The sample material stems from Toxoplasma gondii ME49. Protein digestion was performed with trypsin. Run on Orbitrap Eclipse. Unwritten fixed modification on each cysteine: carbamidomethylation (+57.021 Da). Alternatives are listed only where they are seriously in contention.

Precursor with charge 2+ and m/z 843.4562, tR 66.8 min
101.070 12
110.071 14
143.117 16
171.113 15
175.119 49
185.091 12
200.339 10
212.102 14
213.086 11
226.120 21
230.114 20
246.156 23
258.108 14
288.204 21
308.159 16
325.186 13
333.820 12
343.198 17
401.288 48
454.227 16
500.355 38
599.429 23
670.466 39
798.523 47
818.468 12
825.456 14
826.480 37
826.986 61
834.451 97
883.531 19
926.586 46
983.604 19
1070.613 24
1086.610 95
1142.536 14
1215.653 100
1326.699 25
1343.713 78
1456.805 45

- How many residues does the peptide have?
  The peptide is 14 residues long.

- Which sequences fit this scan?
  QTLQECQQAVVLLR
Match confidence: high

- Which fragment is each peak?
  a1 at 101.070, int. AV-28 at 143.117, int. AV at 171.113, y1 at 175.119, b2-18 at 212.102, b2-17 at 213.086, b2 at 230.114, int. QE at 258.108, y2 at 288.204, b3-18 at 325.186, b3 at 343.198, y3 at 401.288, b4-17 at 454.227, y4 at 500.355, y5 at 599.429, y6 at 670.466, y7 at 798.523, parent-18^2 at 834.451, y8 at 926.586, y9 at 1086.610, y10 at 1215.653, y11-17 at 1326.699, y11 at 1343.713, y12 at 1456.805